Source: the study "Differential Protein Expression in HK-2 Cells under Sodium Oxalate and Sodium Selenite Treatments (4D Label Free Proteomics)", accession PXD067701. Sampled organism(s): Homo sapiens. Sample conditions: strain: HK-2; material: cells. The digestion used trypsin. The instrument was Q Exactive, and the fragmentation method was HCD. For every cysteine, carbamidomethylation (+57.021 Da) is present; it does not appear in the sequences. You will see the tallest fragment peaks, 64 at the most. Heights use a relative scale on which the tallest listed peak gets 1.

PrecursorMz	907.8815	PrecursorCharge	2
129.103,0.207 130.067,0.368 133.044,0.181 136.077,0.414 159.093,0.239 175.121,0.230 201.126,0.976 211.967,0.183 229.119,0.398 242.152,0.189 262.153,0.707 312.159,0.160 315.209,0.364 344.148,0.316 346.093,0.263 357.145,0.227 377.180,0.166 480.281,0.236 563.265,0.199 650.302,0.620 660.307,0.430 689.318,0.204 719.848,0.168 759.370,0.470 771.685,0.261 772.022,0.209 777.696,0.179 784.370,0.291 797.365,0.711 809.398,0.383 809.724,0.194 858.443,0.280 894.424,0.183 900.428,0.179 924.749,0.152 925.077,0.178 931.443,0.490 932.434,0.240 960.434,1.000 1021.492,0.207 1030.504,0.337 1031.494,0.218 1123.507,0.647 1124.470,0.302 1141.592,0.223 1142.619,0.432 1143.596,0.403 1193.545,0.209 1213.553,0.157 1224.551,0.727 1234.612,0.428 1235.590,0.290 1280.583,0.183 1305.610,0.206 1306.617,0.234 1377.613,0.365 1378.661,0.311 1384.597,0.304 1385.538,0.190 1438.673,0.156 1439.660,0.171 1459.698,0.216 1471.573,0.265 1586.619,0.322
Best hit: DIDSCTYYFSWDSR
Confidence in the match: 0.99
PTMs: only the fixed ones
Molecular formula: C80H107N19O28S
Monoisotopic mass: 1813.7254 Da
Mass error: +12.7 ppm
Specificity: one end was not made by the enzyme
Matched peaks: 175.121 = y1, 262.153 = y2, 377.180 = y3, 563.265 = y4, 650.302 = y5, 797.365 = y6, 960.434 = y7, 1123.507 = y8, 1224.551 = y9, 1384.597 = y10, 1471.573 = y11, 1586.619 = y12, 229.119 = b2, 344.148 = b3, 201.126 = a2, 133.044 = imm. C(cam), 136.077 = imm. Y, 159.093 = imm. W